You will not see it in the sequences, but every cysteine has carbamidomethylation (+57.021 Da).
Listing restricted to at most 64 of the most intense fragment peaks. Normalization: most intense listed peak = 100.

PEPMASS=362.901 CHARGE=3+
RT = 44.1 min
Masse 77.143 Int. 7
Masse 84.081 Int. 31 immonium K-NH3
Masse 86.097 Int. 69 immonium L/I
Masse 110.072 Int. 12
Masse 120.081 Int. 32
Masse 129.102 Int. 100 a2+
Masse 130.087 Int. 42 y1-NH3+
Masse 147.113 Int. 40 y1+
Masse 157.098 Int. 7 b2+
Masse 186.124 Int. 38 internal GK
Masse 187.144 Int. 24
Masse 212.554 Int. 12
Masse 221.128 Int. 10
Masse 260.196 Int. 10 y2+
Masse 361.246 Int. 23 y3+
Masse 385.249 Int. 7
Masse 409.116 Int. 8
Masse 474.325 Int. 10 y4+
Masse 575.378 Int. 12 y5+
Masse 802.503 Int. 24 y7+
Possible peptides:
#1 VGKNLTLTLK (0.99)
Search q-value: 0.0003
Precursor neutral mass: 1085.681 Da

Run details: The sample derives from Microbacterium sp. Sample details: strain: Viu2A. The digest was prepared with trypsin. Spectrometer: Q Exactive HF.